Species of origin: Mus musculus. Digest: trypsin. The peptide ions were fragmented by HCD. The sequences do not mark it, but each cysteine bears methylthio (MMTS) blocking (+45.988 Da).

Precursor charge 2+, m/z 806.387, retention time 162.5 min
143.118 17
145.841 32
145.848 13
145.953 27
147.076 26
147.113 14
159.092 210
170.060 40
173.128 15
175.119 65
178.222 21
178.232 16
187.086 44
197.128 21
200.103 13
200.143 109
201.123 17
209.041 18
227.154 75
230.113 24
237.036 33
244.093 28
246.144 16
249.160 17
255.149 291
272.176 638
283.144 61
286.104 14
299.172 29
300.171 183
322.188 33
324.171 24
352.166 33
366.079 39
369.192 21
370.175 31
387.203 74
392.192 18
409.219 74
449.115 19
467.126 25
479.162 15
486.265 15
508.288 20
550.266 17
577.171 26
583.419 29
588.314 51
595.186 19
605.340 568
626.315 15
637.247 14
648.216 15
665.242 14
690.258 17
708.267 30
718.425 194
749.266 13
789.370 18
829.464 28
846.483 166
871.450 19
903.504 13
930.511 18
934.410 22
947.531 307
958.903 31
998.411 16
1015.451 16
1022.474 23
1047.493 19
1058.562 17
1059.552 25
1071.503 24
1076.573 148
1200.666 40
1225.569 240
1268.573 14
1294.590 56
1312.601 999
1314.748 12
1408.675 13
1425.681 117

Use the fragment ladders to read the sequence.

The precursor ion at m/z 806.387 carries charge 2+, so its neutral mass is 1610.759 Da.

The y-ion series, read from the C-terminus, with a start of 19.018 (water plus a proton):
y1 175.119: +156.101 = R
y2 322.188: +147.069 = F
y3 409.219: +87.031 = S
y4 508.288: +99.069 = V
y5 605.340: +97.052 = P
y6 718.425: +113.085 = L/I
y7 846.483: +128.058 = Q
y8 947.531: +101.048 = T
y9 1076.573: +129.042 = E
y10 1225.569: +148.996 = C(+45.99)
y11 1312.601: +87.032 = S
y12 1425.681: +113.080 = L/I
Remaining mass between the last y ion and MH+: 186.09 = W

Start at 1.007 (a proton) and follow the b series from the N-terminus:
b2 300.171: +299.164 = tentatively L/I + W, order unknown
b3 387.203: +87.032 = S
b5 665.242: +278.039 = tentatively C(+45.99) + E, order unknown

Record: peptide WLSCETQLPVSFR, matched; mass 1610.759 Da, calculated. Telling L from I takes more than these masses.

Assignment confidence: secure, 99%
Assignments: 159.092 -> imm. W, 173.128 -> LS-CO internal, 175.119 -> y1, 197.128 -> PV internal, 201.123 -> LS internal, 209.041 -> SC-CO internal, 230.113 -> TQ internal, 237.036 -> SC internal, 272.176 -> a2, 300.171 -> b2, 322.188 -> y2, 366.079 -> SCE internal, 369.192 -> b3-H2O, 387.203 -> b3, 392.192 -> y3-NH3, 409.219 -> y3, 467.126 -> SCET internal, 479.162 -> LSCE internal, 508.288 -> y4, 588.314 -> y5-NH3, 605.340 -> y5, 637.247 -> a5, 665.242 -> b5, 718.425 -> y6, 829.464 -> y7-NH3, 846.483 -> y7, 930.511 -> y8-NH3, 947.531 -> y8, 1058.562 -> y9-H2O, 1059.552 -> y9-NH3, 1076.573 -> y9, 1225.569 -> y10, 1294.590 -> y11-H2O, 1312.601 -> y11, 1425.681 -> y12